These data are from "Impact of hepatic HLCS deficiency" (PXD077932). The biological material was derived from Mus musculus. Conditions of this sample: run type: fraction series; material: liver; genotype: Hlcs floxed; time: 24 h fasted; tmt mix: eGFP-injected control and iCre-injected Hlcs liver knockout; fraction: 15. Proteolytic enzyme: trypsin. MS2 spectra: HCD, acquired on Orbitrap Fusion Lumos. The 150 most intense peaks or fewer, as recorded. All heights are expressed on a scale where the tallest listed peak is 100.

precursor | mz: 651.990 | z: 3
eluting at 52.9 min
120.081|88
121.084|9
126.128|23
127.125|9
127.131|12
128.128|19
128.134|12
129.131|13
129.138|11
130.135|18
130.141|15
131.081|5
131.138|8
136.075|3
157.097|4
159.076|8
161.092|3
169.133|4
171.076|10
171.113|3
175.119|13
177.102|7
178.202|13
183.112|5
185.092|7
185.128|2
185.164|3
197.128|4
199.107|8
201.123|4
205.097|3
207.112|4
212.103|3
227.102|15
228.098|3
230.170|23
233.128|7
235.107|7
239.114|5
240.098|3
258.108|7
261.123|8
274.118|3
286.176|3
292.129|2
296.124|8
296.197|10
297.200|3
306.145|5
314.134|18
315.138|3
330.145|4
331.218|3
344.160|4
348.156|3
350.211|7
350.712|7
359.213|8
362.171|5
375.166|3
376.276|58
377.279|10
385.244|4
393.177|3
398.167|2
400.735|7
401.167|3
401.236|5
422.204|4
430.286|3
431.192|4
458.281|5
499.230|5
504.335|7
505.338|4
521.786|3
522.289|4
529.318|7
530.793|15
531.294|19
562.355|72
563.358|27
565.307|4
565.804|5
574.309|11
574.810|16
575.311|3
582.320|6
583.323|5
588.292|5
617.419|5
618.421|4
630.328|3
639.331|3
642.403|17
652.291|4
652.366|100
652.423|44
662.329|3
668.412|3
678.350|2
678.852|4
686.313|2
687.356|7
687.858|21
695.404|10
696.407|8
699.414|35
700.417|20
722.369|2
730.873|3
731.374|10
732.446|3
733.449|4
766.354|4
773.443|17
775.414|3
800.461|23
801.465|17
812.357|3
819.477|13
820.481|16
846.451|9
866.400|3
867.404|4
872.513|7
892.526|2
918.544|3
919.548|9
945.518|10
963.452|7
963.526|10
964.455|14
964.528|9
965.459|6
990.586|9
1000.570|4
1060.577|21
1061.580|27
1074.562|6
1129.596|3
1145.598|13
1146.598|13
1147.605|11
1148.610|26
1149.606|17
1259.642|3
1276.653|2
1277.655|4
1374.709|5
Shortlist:
1) TGFSTSPESPYTHWK(tmt) - 99%
Formula: C87[13C]4H129N20[15N]O27; Calculated mass: 1952.9471 Da; Share of listed intensity explained: 56%; Backbone bonds with an ion: 13 of 14; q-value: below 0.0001; Taxon: Mus musculus
Interpreted peaks: [(120.08, "imm(F)"), (121.08, "imm(F) iso1"), (126.13, "reporter ion"), (127.13, "reporter ion"), (127.13, "reporter ion"), (128.13, "reporter ion"), (128.13, "reporter ion"), (129.13, "reporter ion"), (129.14, "reporter ion"), (130.14, "reporter ion"), (130.14, "reporter ion"), (131.14, "reporter ion"), (136.08, "imm(Y)"), (157.10, "internal SP-CO"), (159.08, "b2"), (177.10, "internal GF-CO"), (185.09, "internal SP"), (199.11, "internal PE-CO"), (205.10, "internal GF"), (207.11, "internal FS-CO"), (227.10, "internal PE"), (230.17, "intact tag"), (233.13, "internal PY-CO"), (235.11, "internal FS"), (239.11, "internal TH"), (261.12, "internal PY"), (274.12, "internal GFS-H2O"), (292.13, "internal GFS"), (296.12, "internal SPE-H2O"), (306.15, "b3"), (314.13, "internal SPE"), (315.14, "internal SPE iso1"), (330.15, "internal SPY-H2O"), (344.16, "internal PYT-H2O"), (348.16, "internal SPY"), (350.21, "y3^2+"), (350.71, "y3^2+ iso1"), (362.17, "internal PYT"), (375.17, "b4-H2O"), (376.28, "y1"), (377.28, "y1 iso1"), (393.18, "b4"), (400.74, "y4^2+"), (401.17, "internal SPES"), (401.24, "y4^2+ iso1"), (499.23, "internal PYTH"), (521.79, "y6-H2O^2+"), (530.79, "y6^2+"), (531.29, "y6^2+ iso1"), (562.36, "y2"), (563.36, "y2 iso1"), (565.31, "y7-H2O^2+"), (565.80, "y7-H2O^2+ iso1"), (574.31, "y7^2+"), (678.35, "y9-H2O^2+"), (687.36, "y9^2+"), (699.41, "y3"), (700.42, "y3 iso1"), (730.87, "y10^2+"), (800.46, "y4"), (801.47, "y4 iso1"), (945.52, "y5-H2O"), (963.53, "y5"), (964.53, "y5 iso1"), (1060.58, "y6"), (1061.58, "y6 iso1"), (1129.60, "y7-H2O"), (1276.65, "y8"), (1277.66, "y8 iso1")]